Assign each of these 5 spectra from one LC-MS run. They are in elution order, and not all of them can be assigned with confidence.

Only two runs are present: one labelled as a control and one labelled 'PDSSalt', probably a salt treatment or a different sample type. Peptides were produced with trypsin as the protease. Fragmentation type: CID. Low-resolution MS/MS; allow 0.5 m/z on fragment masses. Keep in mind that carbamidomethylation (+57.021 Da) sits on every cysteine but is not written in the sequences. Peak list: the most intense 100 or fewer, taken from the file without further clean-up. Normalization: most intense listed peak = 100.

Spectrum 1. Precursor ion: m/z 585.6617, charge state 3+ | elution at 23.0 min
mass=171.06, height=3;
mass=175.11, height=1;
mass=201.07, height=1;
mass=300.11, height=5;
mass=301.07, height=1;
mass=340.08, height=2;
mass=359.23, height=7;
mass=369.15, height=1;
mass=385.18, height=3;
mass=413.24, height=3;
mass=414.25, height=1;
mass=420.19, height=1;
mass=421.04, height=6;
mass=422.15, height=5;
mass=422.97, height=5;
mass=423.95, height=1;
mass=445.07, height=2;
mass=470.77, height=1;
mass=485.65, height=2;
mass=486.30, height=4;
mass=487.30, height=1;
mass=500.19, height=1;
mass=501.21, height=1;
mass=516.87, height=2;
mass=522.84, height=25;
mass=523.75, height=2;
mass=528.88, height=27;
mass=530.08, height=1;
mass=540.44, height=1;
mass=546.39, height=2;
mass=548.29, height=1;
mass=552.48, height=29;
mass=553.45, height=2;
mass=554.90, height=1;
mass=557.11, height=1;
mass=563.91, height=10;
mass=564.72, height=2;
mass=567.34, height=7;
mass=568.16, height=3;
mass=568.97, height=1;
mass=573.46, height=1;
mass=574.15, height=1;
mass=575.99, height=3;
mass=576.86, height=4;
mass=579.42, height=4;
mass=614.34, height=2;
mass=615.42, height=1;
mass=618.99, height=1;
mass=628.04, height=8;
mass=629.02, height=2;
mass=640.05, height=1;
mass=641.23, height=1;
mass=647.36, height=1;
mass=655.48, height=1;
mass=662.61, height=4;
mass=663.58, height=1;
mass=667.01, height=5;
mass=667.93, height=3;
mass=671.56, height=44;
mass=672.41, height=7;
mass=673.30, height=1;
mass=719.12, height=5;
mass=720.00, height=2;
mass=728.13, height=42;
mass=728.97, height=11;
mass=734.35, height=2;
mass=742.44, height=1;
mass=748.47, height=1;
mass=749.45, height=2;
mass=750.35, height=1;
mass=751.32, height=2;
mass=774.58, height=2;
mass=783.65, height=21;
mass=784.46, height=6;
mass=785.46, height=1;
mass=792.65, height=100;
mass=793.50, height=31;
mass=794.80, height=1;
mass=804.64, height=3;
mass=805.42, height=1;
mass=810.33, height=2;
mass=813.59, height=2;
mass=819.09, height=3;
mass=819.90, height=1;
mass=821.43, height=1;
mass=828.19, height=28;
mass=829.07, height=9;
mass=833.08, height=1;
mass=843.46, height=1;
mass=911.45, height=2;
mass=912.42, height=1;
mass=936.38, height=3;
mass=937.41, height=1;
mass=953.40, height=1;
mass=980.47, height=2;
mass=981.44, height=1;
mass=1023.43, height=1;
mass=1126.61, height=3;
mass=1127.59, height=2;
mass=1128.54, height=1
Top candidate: VAEISKPGETQKPLEK with an M+1 precursor
ID confidence: very strong, 99%
Also possible: none close
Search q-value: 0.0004
Neutral mass: 1753.963 Da (M+1 peak)
Interpreted peaks: b2 = 171.06, b3 = 300.11, a4 = 385.18, b4 = 413.24, b4 isotope = 414.25, y4 = 486.30, y4 isotope = 487.30, y14-H2O³⁺ = 522.84, y14³⁺ = 528.88, y15³⁺ = 552.48, y10²⁺ = 563.91, parent-H2O³⁺ = 579.42, y11²⁺ = 628.04, y12²⁺ = 671.56, y13²⁺ = 728.13, y14-H2O²⁺ = 783.65, y14²⁺ = 792.65, b15²⁺ = 804.64, y15²⁺ = 828.19, b9 = 911.45, b9 isotope = 912.42, y10 = 1126.61, y10 isotope = 1127.59

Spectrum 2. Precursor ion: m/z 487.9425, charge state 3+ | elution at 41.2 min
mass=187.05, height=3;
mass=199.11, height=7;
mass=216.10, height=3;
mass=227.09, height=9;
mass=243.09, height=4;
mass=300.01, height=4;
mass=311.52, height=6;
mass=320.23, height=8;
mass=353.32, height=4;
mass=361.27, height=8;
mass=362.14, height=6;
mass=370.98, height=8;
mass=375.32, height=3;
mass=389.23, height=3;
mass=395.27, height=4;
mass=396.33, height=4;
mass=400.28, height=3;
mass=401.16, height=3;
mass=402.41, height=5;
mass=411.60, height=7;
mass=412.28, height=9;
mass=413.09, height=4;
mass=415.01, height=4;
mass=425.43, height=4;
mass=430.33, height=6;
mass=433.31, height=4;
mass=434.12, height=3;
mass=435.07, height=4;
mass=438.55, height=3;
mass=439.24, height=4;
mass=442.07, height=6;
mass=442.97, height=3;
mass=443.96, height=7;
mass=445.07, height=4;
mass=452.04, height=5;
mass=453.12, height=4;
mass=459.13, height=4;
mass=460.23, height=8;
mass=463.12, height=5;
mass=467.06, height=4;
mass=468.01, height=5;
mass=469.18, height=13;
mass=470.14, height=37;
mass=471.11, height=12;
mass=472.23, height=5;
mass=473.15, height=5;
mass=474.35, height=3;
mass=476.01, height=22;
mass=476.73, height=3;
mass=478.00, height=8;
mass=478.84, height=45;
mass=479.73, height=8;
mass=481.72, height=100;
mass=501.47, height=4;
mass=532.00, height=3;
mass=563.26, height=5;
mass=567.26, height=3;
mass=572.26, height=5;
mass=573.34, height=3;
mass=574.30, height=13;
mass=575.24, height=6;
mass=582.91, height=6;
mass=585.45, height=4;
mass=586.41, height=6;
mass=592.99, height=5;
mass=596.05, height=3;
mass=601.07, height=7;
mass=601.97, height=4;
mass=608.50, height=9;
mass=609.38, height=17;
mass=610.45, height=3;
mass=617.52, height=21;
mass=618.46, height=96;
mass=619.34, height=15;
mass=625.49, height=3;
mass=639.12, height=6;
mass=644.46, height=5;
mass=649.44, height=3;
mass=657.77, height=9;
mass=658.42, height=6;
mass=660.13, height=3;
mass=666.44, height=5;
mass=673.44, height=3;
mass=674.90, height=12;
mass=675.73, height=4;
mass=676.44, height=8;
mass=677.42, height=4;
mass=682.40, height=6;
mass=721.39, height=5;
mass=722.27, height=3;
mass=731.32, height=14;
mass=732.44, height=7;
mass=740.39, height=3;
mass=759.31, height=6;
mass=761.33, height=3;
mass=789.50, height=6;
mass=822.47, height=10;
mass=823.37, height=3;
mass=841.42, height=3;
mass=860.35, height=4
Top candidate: VKPNAETFNSIIK with an M+1 precursor
ID confidence: very strong, 99%
Also possible: none close
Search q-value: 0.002
Neutral mass: 1460.806 Da (M+1 peak)
Interpreted peaks: b6²⁺ = 320.23, b7²⁺ = 370.98, b4 = 439.24, y4 = 460.23, y8²⁺ = 476.01, parent-H2O³⁺ = 481.72, y5 = 574.30, y5 isotope = 575.24, y11-H2O²⁺ = 608.50, y11²⁺ = 617.52, b12²⁺ = 657.77, y6 = 721.39, b7 = 740.39, y7 = 822.47, y7 isotope = 823.37

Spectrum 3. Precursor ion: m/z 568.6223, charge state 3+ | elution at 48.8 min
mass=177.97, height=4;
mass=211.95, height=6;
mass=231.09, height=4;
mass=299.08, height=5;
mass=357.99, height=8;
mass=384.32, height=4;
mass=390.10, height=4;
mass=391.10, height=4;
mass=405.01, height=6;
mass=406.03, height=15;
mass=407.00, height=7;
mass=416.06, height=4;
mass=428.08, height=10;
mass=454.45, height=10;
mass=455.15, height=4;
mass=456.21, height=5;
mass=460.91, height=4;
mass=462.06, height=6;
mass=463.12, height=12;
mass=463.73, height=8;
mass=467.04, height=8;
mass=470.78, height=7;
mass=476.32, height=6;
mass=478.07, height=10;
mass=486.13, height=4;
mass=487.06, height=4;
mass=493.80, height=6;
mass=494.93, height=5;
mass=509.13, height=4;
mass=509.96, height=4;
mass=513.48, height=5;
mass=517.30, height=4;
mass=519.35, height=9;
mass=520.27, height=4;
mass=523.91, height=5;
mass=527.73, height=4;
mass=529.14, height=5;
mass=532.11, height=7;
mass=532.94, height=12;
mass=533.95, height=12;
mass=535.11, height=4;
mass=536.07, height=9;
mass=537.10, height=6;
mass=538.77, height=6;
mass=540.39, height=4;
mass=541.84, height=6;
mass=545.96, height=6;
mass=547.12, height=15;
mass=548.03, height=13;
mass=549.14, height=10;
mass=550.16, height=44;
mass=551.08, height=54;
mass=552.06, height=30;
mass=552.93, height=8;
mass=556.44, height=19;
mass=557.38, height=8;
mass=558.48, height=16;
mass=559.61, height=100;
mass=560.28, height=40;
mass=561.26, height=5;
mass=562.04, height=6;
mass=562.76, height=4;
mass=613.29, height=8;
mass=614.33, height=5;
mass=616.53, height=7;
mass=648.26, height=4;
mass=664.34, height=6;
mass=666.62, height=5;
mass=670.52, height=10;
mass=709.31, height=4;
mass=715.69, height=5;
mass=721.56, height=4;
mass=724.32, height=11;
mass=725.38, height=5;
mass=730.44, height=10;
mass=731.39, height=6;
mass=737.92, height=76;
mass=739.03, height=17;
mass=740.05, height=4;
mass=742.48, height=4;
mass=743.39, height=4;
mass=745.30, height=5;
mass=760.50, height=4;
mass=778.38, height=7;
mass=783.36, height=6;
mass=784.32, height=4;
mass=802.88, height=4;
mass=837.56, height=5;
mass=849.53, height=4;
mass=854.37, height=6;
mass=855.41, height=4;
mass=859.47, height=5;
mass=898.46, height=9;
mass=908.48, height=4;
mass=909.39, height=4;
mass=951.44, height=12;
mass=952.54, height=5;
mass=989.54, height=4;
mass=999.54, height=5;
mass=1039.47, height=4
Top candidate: LIAEGDAIAANVSSEDK with an M+1 precursor
ID confidence: strong, 90%
Also possible: none close
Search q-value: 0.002
Neutral mass: 1702.845 Da (M+1 peak)
Interpreted peaks: y3 = 391.10, b9²⁺ = 428.08, b10-H2O²⁺ = 454.45, b10²⁺ = 463.12, y4 = 478.07, b13²⁺ = 613.29, y6 = 664.34, b7 = 670.52, y7 = 778.38, b8 = 783.36, b8 isotope = 784.32, y8 = 849.53, b9 = 854.37, b9 isotope = 855.41, b11 = 1039.47

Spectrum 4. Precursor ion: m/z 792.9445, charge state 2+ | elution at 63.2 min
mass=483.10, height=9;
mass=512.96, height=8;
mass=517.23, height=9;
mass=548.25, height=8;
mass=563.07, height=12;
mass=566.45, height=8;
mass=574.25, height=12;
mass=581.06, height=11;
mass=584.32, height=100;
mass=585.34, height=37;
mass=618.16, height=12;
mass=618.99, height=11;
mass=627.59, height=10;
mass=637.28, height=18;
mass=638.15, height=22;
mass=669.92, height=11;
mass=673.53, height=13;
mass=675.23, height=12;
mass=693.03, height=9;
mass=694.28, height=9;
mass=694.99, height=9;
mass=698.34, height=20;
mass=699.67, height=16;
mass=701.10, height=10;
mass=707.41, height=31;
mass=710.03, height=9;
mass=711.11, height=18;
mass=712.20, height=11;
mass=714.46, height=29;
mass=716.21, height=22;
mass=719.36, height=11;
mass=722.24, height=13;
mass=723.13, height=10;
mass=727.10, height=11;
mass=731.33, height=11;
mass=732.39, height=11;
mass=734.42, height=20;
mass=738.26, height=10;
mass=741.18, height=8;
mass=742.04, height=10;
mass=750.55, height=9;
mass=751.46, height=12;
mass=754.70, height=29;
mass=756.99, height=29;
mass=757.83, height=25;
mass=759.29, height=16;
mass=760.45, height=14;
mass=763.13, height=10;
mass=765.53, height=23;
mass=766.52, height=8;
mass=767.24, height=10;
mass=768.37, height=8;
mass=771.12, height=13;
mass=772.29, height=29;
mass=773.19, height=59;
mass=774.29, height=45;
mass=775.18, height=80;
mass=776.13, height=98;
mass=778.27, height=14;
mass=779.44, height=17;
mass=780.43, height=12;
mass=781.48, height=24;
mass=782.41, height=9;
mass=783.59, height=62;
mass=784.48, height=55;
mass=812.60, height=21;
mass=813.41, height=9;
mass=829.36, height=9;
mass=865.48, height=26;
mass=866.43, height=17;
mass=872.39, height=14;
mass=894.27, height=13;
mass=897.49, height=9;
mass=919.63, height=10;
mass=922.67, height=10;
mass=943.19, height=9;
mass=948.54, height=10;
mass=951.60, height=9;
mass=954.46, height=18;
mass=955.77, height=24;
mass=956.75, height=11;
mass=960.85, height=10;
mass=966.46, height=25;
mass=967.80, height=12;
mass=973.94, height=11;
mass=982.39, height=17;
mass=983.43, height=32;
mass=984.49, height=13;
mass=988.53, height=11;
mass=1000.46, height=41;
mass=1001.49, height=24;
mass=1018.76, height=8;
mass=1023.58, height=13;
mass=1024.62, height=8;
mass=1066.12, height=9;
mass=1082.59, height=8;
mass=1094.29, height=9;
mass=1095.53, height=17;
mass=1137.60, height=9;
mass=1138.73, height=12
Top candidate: VAFENGTAPIPNLIK with an M+1 precursor
ID confidence: moderate, 80%
Also possible: none close
Neutral mass: 1583.874 Da (M+1 peak)
Interpreted peaks: y5 = 584.32, y5 isotope = 585.34, b6 = 618.16, y13²⁺ = 707.41, b7 = 719.36, b8-H2O = 772.29, parent-H2O²⁺ = 783.59, y8 = 865.48, y8 isotope = 866.43, y9 = 966.46, b10 = 1000.46, b10 isotope = 1001.49, y10 = 1023.58, y10 isotope = 1024.62, y11 = 1137.60

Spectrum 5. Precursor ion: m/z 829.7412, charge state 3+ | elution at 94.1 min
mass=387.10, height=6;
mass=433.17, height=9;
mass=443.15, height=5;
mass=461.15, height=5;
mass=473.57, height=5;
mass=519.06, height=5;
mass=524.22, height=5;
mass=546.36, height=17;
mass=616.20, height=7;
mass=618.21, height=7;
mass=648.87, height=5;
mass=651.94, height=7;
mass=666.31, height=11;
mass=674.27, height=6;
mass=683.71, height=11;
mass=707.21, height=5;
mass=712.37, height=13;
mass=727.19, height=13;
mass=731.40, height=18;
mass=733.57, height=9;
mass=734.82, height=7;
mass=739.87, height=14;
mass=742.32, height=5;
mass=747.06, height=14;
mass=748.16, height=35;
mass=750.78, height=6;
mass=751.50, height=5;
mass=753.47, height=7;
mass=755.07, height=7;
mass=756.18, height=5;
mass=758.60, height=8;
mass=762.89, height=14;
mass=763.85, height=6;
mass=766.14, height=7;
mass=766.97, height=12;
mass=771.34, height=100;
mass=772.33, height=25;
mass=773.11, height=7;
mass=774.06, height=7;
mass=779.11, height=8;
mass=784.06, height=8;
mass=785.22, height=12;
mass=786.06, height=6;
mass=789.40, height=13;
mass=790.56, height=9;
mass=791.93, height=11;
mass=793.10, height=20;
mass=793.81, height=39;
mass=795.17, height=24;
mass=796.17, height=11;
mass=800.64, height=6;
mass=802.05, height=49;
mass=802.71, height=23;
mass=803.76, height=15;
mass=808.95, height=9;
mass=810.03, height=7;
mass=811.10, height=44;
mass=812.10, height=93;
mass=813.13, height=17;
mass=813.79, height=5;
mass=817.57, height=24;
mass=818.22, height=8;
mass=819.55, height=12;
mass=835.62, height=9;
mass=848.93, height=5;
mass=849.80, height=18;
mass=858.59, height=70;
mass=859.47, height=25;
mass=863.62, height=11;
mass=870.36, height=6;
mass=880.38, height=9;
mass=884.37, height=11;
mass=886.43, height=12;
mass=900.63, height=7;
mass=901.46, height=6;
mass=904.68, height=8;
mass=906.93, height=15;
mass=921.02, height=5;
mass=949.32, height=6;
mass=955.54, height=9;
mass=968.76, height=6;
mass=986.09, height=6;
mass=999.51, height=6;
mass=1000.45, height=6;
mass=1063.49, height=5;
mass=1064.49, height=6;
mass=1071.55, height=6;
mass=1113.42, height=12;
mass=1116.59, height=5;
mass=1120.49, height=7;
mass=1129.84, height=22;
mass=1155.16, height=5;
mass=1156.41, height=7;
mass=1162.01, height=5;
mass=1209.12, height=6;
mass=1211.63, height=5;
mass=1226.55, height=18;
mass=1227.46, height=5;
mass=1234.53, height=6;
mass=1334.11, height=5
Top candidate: DLDDCLTMVHLFAALPAIEGER with an M+1 precursor
ID confidence: weak, 55%
Also possible: none close
Neutral mass: 2486.202 Da (M+1 peak)
Interpreted peaks: y6 = 674.27, y13²⁺ = 712.37, y7 = 771.34, y7 isotope = 772.33, b14-H2O²⁺ = 793.10, b14²⁺ = 802.05, b15²⁺ = 858.59, y8 = 884.37, b16²⁺ = 906.93, y9 = 955.54, y20²⁺ = 1129.84